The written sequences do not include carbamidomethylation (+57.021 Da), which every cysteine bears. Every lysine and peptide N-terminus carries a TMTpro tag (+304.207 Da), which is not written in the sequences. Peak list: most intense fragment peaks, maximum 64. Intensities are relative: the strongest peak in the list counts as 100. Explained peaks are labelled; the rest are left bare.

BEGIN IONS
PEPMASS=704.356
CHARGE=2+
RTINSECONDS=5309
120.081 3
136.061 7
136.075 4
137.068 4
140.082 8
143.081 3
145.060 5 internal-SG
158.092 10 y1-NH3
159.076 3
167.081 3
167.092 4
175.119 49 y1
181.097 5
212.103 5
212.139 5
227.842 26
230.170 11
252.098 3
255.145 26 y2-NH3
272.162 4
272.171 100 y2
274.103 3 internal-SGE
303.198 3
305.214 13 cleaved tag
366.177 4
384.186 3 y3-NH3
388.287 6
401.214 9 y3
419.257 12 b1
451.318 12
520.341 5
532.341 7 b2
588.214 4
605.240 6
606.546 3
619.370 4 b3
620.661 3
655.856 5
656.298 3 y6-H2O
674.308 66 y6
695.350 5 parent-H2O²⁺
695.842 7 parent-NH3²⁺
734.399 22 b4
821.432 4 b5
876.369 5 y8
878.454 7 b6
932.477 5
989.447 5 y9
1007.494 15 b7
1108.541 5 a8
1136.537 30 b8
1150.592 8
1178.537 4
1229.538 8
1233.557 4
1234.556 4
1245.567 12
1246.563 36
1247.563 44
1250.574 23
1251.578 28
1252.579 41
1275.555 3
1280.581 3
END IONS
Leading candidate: NLSDSGEEPR
Estimated confidence: confident, 99%
Intensity explained: 53%
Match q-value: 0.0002
Neutral mass: 1406.697 Da
Order not shown by the fragments: none

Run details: The specimen is from Homo sapiens. Experimental condition: method: TMTpro 18-plex, Orbitrap HCD MS2. Digest: trypsin. The spectra were recorded with HCD fragmentation.